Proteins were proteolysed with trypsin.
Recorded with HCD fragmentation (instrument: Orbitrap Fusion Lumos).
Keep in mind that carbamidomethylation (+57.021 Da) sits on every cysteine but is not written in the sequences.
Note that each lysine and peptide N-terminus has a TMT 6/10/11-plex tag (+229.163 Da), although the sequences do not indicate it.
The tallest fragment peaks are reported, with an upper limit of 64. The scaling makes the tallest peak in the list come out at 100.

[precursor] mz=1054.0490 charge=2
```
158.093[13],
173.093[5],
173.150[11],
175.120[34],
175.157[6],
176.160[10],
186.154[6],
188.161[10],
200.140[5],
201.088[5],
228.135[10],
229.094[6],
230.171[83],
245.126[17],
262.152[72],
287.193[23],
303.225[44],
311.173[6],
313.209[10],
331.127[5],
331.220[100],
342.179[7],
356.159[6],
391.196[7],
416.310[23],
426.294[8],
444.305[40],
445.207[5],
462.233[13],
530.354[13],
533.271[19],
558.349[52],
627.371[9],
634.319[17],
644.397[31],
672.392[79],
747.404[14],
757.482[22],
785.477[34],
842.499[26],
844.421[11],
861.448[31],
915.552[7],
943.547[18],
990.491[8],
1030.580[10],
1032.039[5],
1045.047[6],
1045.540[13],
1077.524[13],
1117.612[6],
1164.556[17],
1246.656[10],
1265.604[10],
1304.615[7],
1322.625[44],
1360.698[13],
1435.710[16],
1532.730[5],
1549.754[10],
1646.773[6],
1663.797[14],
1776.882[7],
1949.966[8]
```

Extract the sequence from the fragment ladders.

With m/z 1054.0490 and charge 2+, the precursor has a neutral mass of 2106.083 Da.

y ions read from the C-terminal end; the starting point is water plus a proton (19.018):
y1 175.120: +156.102 = R
y2 262.152: +87.032 = S
y3 391.196: +129.044 = E
y4 462.233: +71.037 = A
y5 533.271: +71.038 = A
y6 634.319: +101.048 = T
y7 747.404: +113.085 = L/I
y8 861.448: +114.044 = N
y9 990.491: +129.043 = E
y10 1077.524: +87.033 = S
y11 1164.556: +87.032 = S
y12 1265.604: +101.048 = T
y13 1322.625: +57.021 = G
y14 1435.710: +113.085 = L/I
y15 1549.754: +114.044 = N
y16 1663.797: +114.043 = N
y17 1776.882: +113.085 = L/I
MH+ minus the last y ion: 330.21 = T with the terminal +229.16

We read the b series from the N-terminus, starting from a proton (1.007):
b1 331.220: +330.213 = T with the terminal +229.16
b2 444.305: +113.085 = L/I
b3 558.349: +114.044 = N
b4 672.392: +114.043 = N
b5 785.477: +113.085 = L/I
b6 842.499: +57.022 = G
b7 943.547: +101.048 = T
b8 1030.580: +87.033 = S
b9 1117.612: +87.032 = S
b10 1246.656: +129.044 = E
b11 1360.698: +114.042 = N

The spectrum matches TINNLGTSSENLTAAESR, whose calculated mass is 2106.076 Da. Telling L from I takes more than these masses.

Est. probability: 99%
Fragment assignments:
- y1, 175.120
- y2, 262.152
- y3, 391.196
- y4, 462.233
- y5, 533.271
- y6, 634.319
- y7, 747.404
- y8, 861.448
- y9, 990.491
- y10, 1077.524
- y11, 1164.556
- y12, 1265.604
- y13, 1322.625
- y14, 1435.710
- y15, 1549.754
- y16, 1663.797
- y17, 1776.882
- b1, 331.220
- b2, 444.305
- b3, 558.349
- b4, 672.392
- b5, 785.477
- b6, 842.499
- b7, 943.547
- b8, 1030.580
- b9, 1117.612
- b10, 1246.656
- b11, 1360.698
- y1-NH3, 158.093
- y2-NH3, 245.126
- y4-NH3, 445.207
- y8-NH3, 844.421
- y13-H2O, 1304.615
- y15-NH3, 1532.730
- y16-NH3, 1646.773
- b2-H2O, 426.294
- a1, 303.225
- a2, 416.310
- a3, 530.354
- a4, 644.397
- a5, 757.482
- a7, 915.552
- parent-H2O^2+, 1045.047
- parent-NH3^2+, 1045.540
- int. TA, 173.093
- int. IN-CO, 200.140
- int. AE, 201.088
- int. IN, 228.135
- int. NN, 229.094
- int. SEN, 331.127
- int. INN, 342.179
- tag ion, 230.171